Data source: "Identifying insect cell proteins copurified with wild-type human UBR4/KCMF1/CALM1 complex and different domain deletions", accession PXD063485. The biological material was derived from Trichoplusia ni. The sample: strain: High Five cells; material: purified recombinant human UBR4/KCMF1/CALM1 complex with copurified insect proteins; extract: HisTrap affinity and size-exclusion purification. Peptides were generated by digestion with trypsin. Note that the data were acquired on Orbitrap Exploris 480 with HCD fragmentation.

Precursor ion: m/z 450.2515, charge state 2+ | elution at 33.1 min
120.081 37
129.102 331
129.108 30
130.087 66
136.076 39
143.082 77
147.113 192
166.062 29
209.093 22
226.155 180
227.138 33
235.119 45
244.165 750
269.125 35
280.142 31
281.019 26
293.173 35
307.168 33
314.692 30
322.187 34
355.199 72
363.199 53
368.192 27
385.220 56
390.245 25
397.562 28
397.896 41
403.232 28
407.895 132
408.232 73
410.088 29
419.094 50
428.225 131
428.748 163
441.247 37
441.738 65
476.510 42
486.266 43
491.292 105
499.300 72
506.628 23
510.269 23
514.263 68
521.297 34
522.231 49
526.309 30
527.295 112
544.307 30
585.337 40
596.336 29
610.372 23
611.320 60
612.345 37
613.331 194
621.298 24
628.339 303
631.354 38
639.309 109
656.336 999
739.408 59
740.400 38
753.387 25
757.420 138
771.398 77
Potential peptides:
  [Carbamyl]-VERVEPK (0.85)
  anything else (0.15)
Monoisotopic mass: 898.4872 Da | Error: +1.4 ppm | Source protein: Uncharacterized protein LOC113496134 (LOC113496134, A0A7E5VRY9) | Protein positions: 798-804 | Residues whose order the peaks leave open: none
Peaks accounted for: 129.102: y1-H2O+; 130.087: y1-NH3+; 143.082: b1+; 147.113: y1+; 226.155: y2-H2O+; 227.138: y2-NH3+; 244.165: y2+; 314.692: y5++; 355.199: y3-H2O+; 368.192: b6-H2O++; 385.220: ERV internal; 428.225: b3+; 441.247: precursor-H2O++; 441.738: precursor-NH3++; 499.300: a4+; 510.269: b4-NH3+; 514.263: ERVE internal; 527.295: b4+; 610.372: y5-H2O+; 628.339: a5+; 639.309: b5-NH3+; 656.336: b5+; 739.408: y6-H2O+; 740.400: y6-NH3+; 753.387: b6+; 757.420: y6+